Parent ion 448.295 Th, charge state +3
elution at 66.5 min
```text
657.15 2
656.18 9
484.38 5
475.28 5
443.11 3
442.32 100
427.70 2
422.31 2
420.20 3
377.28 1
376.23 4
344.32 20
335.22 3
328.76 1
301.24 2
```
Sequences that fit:
  (tmt)-AELLPTIK(tmt) (probable, 90%)
Formula: C57[13C]8H113N11[15N]2O16; Bonds covered: 4 of 7; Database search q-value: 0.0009; Organism: Mus musculus; Neutral mass: 1341.863 Da; Residues whose order the peaks leave open: E2-L4, P5-T6
Identified fragments:
301.24,b1+
335.22,y4-H2O++
344.32,y4++
376.23,y1+
377.28,y1+ 13C
427.70,b6++
442.32,prec-H2O+++
475.28,b7-H2O++
484.38,b7++
656.18,b4+
657.15,b4+ 13C

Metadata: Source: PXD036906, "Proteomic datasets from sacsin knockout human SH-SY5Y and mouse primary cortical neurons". The sample was sourced from Mus musculus. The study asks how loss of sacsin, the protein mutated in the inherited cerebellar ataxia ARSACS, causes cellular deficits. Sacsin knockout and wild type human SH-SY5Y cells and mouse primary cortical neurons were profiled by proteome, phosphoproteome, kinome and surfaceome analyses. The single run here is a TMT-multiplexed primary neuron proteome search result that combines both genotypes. Proteins were subjected to digestion with trypsin. These are CID spectra. Expect fragment mass errors of up to 0.5 m/z.